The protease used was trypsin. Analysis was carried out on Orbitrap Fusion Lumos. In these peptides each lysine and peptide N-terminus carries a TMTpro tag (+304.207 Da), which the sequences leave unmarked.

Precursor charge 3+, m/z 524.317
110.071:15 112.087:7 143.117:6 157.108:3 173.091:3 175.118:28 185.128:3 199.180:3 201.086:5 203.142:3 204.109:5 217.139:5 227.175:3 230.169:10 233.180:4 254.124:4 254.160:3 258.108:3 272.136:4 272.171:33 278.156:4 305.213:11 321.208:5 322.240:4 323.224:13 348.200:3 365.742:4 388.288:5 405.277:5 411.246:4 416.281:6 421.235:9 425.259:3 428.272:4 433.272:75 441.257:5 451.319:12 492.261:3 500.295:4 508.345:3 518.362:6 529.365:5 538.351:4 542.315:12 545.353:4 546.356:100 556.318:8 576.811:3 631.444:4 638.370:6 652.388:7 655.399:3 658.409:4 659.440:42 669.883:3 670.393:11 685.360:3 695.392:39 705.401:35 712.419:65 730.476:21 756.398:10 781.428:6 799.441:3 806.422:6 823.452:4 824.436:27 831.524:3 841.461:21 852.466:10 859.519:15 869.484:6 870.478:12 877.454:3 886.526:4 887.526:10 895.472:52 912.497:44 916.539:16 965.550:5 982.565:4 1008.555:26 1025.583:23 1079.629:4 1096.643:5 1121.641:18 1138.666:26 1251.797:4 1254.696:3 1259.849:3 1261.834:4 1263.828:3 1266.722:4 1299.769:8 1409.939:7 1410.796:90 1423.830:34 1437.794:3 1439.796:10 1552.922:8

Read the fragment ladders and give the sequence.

The precursor, m/z 524.317 with charge state 3+, has neutral mass 1569.929 Da.

y series, read from the C-terminus, starting from water plus a proton (19.018):
y1 175.118: +156.100 = R
y2 272.171: +97.053 = P
y3 428.272: +156.101 = R
y4 542.315: +114.043 = N
y5 655.399: +113.084 = L/I
y6 712.419: +57.020 = G
y7 841.461: +129.042 = E
y8 912.497: +71.036 = A
y9 1025.583: +113.086 = L/I
y10 1138.666: +113.083 = L/I
Taking the last y ion from MH+ leaves 432.27 = Q with the terminal +304.21

Reading from the N-terminal end, the b series starts at a proton (1.007):
b1 433.272: +432.265 = Q with the terminal +304.21
b2 546.356: +113.084 = L/I
b3 659.440: +113.084 = L/I
b4 730.476: +71.036 = A
b5 859.519: +129.043 = E
b6 916.539: +57.020 = G
b(n) 1299.769: +383.230 = a gap that this step does not resolve
What remains between the final b ion and the whole peptide (MH+, less water)? 253.16 = a gap, perhaps P + R

The sequence assigned to this spectrum is QLLAEGINRPR, and its computed mass is 1569.928 Da. These steps cannot tell L from I.

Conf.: 99%
Interpreted peaks:
b2 546.356
b1 433.272
y6 712.419
y8-NH3 895.472
y8 912.497
b3 659.440
y6-NH3 695.392
y2 272.171
y1 175.118
y7-NH3 824.436
y10 1138.666
y9-NH3 1008.555
y9 1025.583
b4 730.476
y7 841.461
y10-NH3 1121.641
b6 916.539
b5 859.519
y4 542.315
tag ion 305.213
y7++ 421.235
b9 1299.769
R-NH3 immonium 112.087
a2 518.362
y5-NH3 638.370
a1 405.277
int(GINR) 441.257
int(AE) 201.086
y3-NH3 411.246
y7-H2O 823.452
a3 631.444
y3 428.272
y5 655.399
int(LA) 185.128
y2-H2O 254.160
y1-H2O 157.108
a5 831.524
y6-NH3++ 348.200
int(AEG) 258.108
int(LL) 227.175
int(LL-CO) 199.180
int(AE-CO) 173.091